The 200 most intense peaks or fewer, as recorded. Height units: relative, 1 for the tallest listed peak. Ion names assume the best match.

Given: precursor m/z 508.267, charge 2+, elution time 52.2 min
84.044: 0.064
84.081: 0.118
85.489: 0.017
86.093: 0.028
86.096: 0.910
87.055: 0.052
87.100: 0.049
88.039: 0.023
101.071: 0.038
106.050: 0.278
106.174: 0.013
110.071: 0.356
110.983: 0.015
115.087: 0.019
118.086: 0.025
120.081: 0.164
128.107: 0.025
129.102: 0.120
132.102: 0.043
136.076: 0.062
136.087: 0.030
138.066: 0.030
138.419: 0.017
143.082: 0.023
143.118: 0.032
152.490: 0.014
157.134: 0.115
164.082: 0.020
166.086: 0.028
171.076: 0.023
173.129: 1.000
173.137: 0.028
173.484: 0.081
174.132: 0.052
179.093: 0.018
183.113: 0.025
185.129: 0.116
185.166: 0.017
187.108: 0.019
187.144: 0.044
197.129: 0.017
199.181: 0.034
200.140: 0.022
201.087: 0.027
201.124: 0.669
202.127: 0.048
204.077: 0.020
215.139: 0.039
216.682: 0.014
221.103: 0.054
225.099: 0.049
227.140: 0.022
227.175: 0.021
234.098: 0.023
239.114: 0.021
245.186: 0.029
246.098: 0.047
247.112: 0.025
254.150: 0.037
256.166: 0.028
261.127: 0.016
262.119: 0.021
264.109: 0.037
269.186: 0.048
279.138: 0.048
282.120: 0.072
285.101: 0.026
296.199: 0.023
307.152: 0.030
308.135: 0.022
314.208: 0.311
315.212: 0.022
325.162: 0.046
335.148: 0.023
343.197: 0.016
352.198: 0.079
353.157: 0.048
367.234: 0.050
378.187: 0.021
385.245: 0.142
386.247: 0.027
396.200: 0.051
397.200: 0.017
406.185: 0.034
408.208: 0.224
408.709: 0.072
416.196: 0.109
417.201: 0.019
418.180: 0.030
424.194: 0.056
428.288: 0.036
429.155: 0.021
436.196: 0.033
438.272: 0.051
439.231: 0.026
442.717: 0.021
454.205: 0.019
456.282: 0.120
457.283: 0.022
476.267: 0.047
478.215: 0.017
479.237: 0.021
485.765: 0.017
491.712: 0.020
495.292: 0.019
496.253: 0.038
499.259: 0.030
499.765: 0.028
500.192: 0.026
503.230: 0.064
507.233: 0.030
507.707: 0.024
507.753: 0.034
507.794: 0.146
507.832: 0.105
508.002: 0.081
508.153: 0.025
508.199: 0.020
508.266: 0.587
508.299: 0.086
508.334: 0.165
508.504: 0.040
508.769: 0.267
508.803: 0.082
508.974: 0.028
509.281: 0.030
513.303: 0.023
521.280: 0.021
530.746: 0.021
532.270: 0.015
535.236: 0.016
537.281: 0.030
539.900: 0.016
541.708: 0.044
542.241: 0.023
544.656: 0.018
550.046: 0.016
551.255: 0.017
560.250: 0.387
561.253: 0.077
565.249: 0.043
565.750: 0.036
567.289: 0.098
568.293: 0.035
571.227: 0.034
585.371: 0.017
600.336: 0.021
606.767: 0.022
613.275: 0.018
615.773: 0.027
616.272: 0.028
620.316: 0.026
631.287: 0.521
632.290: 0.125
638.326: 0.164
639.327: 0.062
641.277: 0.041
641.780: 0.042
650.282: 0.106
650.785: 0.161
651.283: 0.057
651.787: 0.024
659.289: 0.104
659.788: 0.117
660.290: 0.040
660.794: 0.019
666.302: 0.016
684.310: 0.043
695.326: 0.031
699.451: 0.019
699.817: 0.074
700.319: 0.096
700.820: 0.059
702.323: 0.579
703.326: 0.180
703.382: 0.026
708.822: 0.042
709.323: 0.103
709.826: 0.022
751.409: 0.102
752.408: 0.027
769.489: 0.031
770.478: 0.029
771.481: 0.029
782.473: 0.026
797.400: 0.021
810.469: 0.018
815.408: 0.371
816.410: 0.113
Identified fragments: 132.102 y1 +L, 279.138 y2 +M[Oxidation], 416.196 y3 +H, 503.230 y4 +S, 560.250 y5 +G, 631.287 y6 +A, 702.323 y7 +A, 815.408 y8 +L, 408.208 y8^2+, 201.124 b2 +SL, 314.208 b3 +L, 385.245 b4 +A, 456.282 b5 +A, 513.303 b6 +G, 600.336 b7 +S, 442.717 b9^2+ +HM[Oxidation], 215.139 y2-CH4SO, 261.127 y2-H2O, 352.198 y3-CH4SO, 439.231 y4-CH4SO, 496.253 y5-CH4SO, 542.241 y5-H2O, 567.289 y6-CH4SO, 613.275 y6-H2O, 638.326 y7-CH4SO, 684.310 y7-H2O, 751.409 y8-CH4SO, 797.400 y8-H2O, 183.113 b2-H2O, 296.199 b3-H2O, 367.234 b4-H2O, 438.272 b5-H2O, 495.292 b6-H2O, 173.129 a2, 428.288 a5, 476.267 precursor-CH4SO^2+, 499.259 precursor-H2O^2+, 508.266 precursor^2+, 115.087 internal AA-CO, 143.082 internal AA, 157.134 internal LA-CO, 185.129 internal LA, 199.181 internal LL-CO, 225.099 internal SH, 227.175 internal LL, 256.166 internal LAA, 264.109 internal GSH-H2O, 282.120 internal GSH, 285.101 internal HM[Oxidation], 353.157 internal AGSH, 429.155 internal GSHM[Oxidation], 86.096 immonium L/I, 110.071 immonium H, 87.100 immonium L/I iso1, 174.132 a2 iso1, 202.127 b2 iso1, 315.212 b3 iso1, 386.247 b4 iso1, 408.709 y8^2+ iso1, 417.201 y3 iso1, 457.283 b5 iso1, 499.765 precursor-H2O^2+ iso1, 561.253 y5 iso1, 568.293 y6-CH4SO iso1, 632.290 y6 iso1, 639.327 y7-CH4SO iso1, 703.326 y7 iso1, 752.408 y8-CH4SO iso1, 816.410 y8 iso1
Peptide: SLLAAGSHM[Oxidation]L [99%]
Chemical formula: C43H74N12O14S; Calculated mass: 1014.5168 Da; Bonds covered: 8 of 9; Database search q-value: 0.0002; Protein: Trinucleotide repeat-containing gene 18 protein (TNRC18, O15417); Taxon: Homo sapiens

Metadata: The sample was prepared from Homo sapiens. Conditions of this sample: run type: fraction series; strain: SK-N-MC expressing HLA-A*02:01; material: cells; health: Ewing sarcoma; treatment: interferon gamma; dose: 100 IU/mL; time: 24 h; extract: HLA class I peptides (bb7.2 immunoprecipitation); fraction: 4. Sample preparation did not include digestion with a protease. Mass spectrometer: Orbitrap Fusion. Fragmentation method: HCD.